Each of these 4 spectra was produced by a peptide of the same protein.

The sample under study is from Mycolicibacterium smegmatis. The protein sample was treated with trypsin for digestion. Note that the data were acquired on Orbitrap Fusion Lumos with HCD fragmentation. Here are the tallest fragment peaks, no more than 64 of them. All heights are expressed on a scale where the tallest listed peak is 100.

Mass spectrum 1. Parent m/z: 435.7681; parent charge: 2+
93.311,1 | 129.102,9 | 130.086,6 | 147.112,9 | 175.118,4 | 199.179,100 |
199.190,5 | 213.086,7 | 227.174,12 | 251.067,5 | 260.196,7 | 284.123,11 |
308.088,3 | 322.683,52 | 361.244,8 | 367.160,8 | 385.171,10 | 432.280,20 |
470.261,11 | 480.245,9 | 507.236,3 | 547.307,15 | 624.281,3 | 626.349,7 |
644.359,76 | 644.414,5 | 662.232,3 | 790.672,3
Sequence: LIPDATLK, confident
Fragment matches:
y1	147.112
y2	260.196
y3	361.244
y4	432.280
y5	547.307
y6	644.359
y6++	322.683
b2	227.174
y1-H2O	129.102
y1-NH3	130.086
y6-H2O	626.349
a2	199.179
PD internal	213.086
PDA internal	284.123
PDAT internal	385.171

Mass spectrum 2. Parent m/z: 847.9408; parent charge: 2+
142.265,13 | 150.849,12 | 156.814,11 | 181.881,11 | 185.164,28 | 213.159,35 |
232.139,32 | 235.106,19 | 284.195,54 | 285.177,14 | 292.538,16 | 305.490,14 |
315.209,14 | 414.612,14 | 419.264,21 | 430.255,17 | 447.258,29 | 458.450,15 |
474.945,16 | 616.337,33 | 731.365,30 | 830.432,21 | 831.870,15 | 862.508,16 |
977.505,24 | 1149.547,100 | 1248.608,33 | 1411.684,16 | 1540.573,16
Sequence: LVAYVGDFVDAVVDGR, confident
Fragment matches:
y2	232.139
y6	616.337
y7	731.365
y8	830.432
y9	977.505
y11	1149.547
y12	1248.608
y13	1411.684
b2	213.159
b3	284.195
b4	447.258
a2	185.164
a4	419.264
AY internal	235.106

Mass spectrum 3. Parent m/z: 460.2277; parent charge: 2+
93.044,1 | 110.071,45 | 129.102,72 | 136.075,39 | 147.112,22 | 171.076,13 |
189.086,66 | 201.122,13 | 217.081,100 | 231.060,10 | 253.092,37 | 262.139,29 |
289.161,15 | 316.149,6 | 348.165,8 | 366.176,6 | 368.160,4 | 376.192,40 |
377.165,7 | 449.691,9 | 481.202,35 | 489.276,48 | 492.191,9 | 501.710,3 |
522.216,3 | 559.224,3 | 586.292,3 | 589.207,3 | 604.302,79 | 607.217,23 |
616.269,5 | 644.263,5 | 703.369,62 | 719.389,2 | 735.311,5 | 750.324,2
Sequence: SEVDLSGGR, confident
Fragment matches:
y3	289.161
y4	376.192
y5	489.276
y6	604.302
y7	703.369
b2	217.081
b3	316.149
y6-H2O	586.292
a2	189.086
LS internal	201.122

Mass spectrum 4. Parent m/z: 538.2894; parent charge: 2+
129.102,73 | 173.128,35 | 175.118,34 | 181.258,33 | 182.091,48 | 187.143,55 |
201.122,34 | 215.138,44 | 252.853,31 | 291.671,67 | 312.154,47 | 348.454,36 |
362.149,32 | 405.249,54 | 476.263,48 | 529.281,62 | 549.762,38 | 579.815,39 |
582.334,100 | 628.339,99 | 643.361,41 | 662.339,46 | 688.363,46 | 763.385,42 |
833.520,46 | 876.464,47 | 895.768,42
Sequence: QALTWAMVR, confident
Fragment matches:
y1	175.118
y4	476.263
y5	662.339
y6	763.385
y7	876.464
b2-H2O	182.091
p-H2O++	529.281

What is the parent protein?
Alpha/beta hydrolase fold protein (bphD, I7FBN9).

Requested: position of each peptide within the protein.
SEVDLSGGR (4-12), LVAYVGDFVDAVVDGR (79-94), QALTWAMVR (143-151), LIPDATLK (254-261).

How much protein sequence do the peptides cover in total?
14%, that is 42 of 293 residues.